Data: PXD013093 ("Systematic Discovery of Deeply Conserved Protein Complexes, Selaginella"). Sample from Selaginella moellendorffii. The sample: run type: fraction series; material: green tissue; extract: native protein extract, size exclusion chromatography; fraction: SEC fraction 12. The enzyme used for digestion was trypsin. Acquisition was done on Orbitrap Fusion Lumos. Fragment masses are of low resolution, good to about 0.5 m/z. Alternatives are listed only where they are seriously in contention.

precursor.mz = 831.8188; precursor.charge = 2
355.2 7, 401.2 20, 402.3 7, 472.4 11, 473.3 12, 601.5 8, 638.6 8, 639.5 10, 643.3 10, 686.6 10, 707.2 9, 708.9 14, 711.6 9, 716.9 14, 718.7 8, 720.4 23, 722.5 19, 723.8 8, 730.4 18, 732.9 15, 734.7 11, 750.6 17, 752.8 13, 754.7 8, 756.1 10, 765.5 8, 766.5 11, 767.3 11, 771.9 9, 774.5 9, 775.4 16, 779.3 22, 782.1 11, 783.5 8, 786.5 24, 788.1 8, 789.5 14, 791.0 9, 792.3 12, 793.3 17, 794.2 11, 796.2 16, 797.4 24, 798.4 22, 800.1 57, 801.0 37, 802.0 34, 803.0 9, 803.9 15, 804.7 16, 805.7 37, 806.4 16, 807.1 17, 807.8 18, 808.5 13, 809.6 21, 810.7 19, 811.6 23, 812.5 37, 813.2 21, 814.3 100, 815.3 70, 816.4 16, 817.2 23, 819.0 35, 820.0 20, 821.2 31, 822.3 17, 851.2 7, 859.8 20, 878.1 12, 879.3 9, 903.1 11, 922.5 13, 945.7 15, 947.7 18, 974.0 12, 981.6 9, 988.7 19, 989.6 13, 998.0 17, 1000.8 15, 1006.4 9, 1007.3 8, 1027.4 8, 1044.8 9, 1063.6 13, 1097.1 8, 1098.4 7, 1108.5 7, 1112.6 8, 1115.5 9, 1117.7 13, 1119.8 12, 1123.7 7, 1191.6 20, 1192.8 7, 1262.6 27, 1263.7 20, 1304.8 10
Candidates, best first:
1. DDEGEEEEEEAPER, probability 0.90
Modified residues: none
Elemental formula: C64H95N17O35
Matched intensity: 13%
Residues the ladder does not order: D1-E5, P12-R14
Ions assigned: 1262.6: b11; 786.5: b7-18; 1191.6: b10; 859.8: y7; 1263.7: b11 M+1; 988.7: y8; 730.4: y6; 989.6: y8 M+1; 1117.7: y9; 472.4: y4; 601.5: y5; 765.5: y13-18^2+; 1192.8: b10 M+1